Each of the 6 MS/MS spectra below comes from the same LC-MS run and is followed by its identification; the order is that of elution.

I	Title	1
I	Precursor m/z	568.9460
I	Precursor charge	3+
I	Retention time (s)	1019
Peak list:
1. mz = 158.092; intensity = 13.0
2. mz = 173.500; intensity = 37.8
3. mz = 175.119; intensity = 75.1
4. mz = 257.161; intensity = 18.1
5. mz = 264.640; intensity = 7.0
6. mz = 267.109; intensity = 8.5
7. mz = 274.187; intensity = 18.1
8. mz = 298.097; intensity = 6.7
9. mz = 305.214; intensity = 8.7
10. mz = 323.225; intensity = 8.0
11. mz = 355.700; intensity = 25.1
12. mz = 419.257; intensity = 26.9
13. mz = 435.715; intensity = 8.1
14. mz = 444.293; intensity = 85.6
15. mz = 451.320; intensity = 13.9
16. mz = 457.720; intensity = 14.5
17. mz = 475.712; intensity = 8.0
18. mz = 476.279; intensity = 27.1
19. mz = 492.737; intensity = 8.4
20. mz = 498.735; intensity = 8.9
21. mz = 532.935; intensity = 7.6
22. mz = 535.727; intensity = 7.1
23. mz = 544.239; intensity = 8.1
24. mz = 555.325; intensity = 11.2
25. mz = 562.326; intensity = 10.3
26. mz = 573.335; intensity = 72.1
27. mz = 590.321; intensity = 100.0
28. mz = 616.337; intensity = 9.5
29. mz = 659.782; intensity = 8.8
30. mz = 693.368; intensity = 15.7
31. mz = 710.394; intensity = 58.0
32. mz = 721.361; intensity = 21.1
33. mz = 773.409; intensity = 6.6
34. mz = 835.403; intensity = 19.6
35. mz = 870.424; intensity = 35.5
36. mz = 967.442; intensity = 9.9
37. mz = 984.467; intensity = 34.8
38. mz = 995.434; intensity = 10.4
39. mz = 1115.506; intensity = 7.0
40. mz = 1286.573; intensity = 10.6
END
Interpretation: [TMTpro]-NGNMNC[Carbamidomethyl]HEGIVR, 0.99
Elemental formula: C62[13C]7H114N22[15N]2O22S2; Protein: Ribonuclease 4 (Rnase4, O55004); Taxon: Rattus norvegicus; Order not shown by the fragments: none
What each peak is: y1 = 175.119 | y2 = 274.187 | y4 = 444.293 | y5 = 573.335 | y6 = 710.394 | y6^2 = 355.700 | y7 = 870.424 | y7^2 = 435.715 | y8 = 984.467 | y8^2 = 492.737 | y9 = 1115.506 | y11 = 1286.573 | b1 = 419.257 | b2 = 476.279 | b3 = 590.321 | b4 = 721.361 | b5 = 835.403 | b6 = 995.434 | b9^2 = 659.782 | y1-NH3 = 158.092 | y2-NH3 = 257.161 | y5-H2O = 555.325 | y6-NH3 = 693.368 | y8-NH3 = 967.442 | a3 = 562.326 | internal HE = 267.109 | internal C[Carbamidomethyl]H = 298.097 | intact tag = 305.214

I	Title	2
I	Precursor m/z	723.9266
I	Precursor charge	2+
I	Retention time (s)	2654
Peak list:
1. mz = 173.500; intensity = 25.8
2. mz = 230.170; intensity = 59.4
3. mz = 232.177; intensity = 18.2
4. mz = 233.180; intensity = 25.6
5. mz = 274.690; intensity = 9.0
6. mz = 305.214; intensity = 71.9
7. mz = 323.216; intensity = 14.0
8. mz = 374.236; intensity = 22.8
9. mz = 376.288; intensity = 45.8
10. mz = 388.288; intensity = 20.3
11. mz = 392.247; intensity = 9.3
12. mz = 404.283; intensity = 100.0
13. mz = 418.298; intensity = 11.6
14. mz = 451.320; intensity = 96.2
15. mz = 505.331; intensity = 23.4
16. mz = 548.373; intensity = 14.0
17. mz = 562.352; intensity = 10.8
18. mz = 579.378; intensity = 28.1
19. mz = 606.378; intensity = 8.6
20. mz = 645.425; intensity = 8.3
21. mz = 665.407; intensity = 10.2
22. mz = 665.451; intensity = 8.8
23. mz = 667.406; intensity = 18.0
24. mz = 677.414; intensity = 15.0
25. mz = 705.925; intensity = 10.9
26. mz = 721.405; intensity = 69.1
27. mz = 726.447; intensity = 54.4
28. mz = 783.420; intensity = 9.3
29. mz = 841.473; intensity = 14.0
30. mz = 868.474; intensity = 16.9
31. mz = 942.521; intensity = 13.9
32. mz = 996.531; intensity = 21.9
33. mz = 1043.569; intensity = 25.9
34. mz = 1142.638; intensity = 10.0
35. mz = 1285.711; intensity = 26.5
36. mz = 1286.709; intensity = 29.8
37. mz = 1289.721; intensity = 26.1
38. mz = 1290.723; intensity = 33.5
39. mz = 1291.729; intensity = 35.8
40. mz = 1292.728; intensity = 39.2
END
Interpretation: [TMTpro]-VTTDFQK[TMTpro], 0.99
Elemental formula: C53[13C]14H109N11[15N]4O19; Order not shown by the fragments: none
What each peak is: y1 = 451.320 | y2 = 579.378 | y3 = 726.447 | y4 = 841.473 | y5 = 942.521 | y6 = 1043.569 | b1 = 404.283 | b2 = 505.331 | b3 = 606.378 | b4 = 721.405 | b5 = 868.474 | b6 = 996.531 | y2-NH3 = 562.352 | a1 = 376.288 | intact tag = 305.214

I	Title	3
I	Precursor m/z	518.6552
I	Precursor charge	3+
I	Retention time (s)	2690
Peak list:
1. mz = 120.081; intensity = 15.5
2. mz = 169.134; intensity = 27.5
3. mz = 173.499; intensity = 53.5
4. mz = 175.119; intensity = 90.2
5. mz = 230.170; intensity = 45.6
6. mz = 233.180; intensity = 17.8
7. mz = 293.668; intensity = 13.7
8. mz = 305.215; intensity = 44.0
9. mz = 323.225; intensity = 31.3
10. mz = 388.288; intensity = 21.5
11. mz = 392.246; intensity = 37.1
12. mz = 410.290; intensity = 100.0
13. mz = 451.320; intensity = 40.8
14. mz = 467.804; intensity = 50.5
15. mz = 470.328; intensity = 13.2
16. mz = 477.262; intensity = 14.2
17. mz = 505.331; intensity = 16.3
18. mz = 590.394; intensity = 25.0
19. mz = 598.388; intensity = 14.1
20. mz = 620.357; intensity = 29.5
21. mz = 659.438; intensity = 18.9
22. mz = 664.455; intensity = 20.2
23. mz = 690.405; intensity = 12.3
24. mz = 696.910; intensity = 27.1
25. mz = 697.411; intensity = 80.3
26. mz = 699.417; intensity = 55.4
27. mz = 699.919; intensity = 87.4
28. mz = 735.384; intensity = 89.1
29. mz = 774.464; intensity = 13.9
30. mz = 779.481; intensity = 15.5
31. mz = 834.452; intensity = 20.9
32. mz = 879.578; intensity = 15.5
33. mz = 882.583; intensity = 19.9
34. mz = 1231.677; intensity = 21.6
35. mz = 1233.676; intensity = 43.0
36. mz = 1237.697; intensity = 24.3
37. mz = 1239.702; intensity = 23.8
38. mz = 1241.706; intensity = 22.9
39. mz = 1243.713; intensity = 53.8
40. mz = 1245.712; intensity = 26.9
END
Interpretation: [TMTpro]-SIDDVIK[TMTpro]R, 0.99
Elemental formula: C56[13C]14H122N14[15N]4O20; Protein: Aldehyde dehydrogenase 1A1 (Aldh1a1, P51647); Taxon: Rattus norvegicus; Order not shown by the fragments: I6-K7
What each peak is: y1 = 175.119 | y4^2 = 410.290 | y5^2 = 467.804 | b1 = 392.246 | b2 = 505.331 | b3 = 620.357 | b4 = 735.384 | b5 = 834.452 | y2-NH3 = 590.394 | intact tag = 305.215

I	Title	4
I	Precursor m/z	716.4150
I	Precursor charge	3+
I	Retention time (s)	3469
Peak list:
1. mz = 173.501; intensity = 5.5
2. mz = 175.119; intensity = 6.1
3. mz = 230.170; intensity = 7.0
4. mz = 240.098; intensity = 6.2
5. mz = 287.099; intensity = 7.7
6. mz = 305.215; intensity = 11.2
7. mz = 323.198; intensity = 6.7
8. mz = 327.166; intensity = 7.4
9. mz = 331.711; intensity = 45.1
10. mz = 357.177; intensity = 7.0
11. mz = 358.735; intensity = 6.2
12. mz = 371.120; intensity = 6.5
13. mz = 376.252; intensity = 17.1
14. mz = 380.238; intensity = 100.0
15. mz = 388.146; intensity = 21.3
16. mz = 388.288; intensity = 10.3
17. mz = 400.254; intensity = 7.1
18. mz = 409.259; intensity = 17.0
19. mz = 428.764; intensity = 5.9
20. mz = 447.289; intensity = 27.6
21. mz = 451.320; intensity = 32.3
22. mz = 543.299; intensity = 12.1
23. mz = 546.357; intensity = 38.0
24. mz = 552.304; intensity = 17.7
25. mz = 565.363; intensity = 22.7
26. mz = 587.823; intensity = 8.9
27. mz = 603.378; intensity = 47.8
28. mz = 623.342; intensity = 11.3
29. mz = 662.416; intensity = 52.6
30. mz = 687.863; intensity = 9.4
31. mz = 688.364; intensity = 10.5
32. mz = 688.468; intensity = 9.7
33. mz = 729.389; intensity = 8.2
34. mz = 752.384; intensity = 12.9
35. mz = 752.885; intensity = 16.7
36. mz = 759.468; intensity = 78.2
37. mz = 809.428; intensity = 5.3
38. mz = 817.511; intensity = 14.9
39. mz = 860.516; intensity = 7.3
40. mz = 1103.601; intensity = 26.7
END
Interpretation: [TMTpro]-AAVGLTGNDIATPPNK[TMTpro], 0.99
Elemental formula: C82[13C]14H161N21[15N]4O29; Protein: Microtubule-associated protein 4 (Map4, Q5M7W5); Taxon: Rattus norvegicus; Order not shown by the fragments: L5-T6, G7-D9, I10-A11
What each peak is: y1 = 451.320 | y2 = 565.363 | y3 = 662.416 | y3^2 = 331.711 | y4 = 759.468 | y4^2 = 380.238 | y5 = 860.516 | b1 = 376.252 | b2 = 447.289 | b3 = 546.357 | b4 = 603.378 | b6 = 817.511 | b9 = 1103.601 | y3-NH3^2 = 323.198 | internal GND = 287.099 | internal TGND = 388.146 | intact tag = 305.215

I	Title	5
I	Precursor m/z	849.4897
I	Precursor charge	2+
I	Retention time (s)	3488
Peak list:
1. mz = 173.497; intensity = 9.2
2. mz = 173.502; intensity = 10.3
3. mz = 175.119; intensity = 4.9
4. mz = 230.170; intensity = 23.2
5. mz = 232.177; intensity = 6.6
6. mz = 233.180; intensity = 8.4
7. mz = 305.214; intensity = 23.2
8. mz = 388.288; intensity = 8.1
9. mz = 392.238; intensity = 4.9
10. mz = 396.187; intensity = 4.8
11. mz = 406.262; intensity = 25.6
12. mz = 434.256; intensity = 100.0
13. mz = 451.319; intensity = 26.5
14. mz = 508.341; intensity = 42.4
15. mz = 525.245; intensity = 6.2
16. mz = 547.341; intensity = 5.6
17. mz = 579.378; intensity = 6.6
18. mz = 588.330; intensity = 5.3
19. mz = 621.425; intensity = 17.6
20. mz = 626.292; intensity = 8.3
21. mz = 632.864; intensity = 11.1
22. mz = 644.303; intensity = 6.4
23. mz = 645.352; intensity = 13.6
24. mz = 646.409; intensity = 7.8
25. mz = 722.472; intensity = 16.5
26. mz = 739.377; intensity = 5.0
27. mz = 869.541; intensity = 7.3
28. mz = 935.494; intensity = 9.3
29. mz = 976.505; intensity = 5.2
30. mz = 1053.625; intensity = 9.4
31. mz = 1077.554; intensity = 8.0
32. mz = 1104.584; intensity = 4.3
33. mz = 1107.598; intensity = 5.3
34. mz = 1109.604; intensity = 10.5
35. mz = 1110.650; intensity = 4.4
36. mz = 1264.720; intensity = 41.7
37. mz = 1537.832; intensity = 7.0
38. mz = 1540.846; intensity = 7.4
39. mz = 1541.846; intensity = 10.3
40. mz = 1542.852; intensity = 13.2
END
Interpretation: [TMTpro]-EPGGPSFTIGK[TMTpro], 0.99
Elemental formula: C65[13C]14H126N14[15N]4O22; Protein: Glutamate receptor ionotropic, NMDA 2B (Grin2b, Q00960); Taxon: Rattus norvegicus; Order not shown by the fragments: P2-G3, P5-S6
What each peak is: y1 = 451.319 | y2 = 508.341 | y3 = 621.425 | y4 = 722.472 | y5 = 869.541 | y7 = 1053.625 | y8 = 1110.650 | y10 = 1264.720 | y10^2 = 632.864 | b1 = 434.256 | b3 = 588.330 | b4 = 645.352 | b7 = 976.505 | b8 = 1077.554 | a1 = 406.262 | internal PGGPS = 396.187 | intact tag = 305.214

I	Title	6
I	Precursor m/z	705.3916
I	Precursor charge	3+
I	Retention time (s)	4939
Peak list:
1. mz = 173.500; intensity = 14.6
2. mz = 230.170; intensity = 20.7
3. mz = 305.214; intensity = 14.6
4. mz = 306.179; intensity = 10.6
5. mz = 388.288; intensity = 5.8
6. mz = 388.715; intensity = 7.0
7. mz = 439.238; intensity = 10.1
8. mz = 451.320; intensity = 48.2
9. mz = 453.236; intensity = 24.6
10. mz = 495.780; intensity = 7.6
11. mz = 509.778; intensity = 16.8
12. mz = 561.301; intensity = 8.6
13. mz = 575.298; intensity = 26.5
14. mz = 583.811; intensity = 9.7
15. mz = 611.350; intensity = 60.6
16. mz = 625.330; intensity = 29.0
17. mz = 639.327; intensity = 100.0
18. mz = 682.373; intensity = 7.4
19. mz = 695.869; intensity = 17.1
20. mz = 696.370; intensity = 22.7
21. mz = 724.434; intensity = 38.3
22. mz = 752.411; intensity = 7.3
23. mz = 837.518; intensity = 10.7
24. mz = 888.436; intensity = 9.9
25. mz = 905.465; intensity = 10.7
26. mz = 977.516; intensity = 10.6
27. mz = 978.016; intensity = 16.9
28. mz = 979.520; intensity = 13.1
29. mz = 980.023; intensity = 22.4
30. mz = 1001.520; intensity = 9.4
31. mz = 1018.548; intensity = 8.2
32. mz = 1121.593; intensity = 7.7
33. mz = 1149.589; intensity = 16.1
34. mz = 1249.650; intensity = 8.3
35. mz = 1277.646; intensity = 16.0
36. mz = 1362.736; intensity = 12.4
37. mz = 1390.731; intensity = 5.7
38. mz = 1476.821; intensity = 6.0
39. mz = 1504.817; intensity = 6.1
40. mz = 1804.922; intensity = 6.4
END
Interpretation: [TMTpro]-ERGEELMQILC[Carbamidomethyl]K[TMTpro], 0.99
Elemental formula: C78[13C]14H158N20[15N]4O27S2; Protein: CD34 antigen (Predicted) (Cd34, A0A0G2K983); Taxon: Rattus norvegicus; Order not shown by the fragments: E1-E4
What each peak is: y1 = 451.320 | y2 = 611.350 | y2^2 = 306.179 | y3 = 724.434 | y4 = 837.518 | b4^2 = 388.715 | b5 = 905.465 | b5^2 = 453.236 | b6 = 1018.548 | b6^2 = 509.778 | b7 = 1149.589 | b7^2 = 575.298 | b8 = 1277.646 | b8^2 = 639.327 | b9 = 1390.731 | b9^2 = 695.869 | b10^2 = 752.411 | b5-NH3 = 888.436 | b6-NH3 = 1001.520 | a7 = 1121.593 | a8 = 1249.650 | a9 = 1362.736 | intact tag = 305.214 | b9^2 13C = 696.370

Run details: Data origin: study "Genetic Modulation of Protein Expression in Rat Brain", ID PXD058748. The specimen is from Rattus norvegicus. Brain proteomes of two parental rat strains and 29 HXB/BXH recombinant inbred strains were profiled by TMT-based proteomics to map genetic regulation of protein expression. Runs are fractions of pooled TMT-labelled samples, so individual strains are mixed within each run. The proteins had been digested by trypsin. Fragment spectra were generated by HCD and measured on Orbitrap Fusion.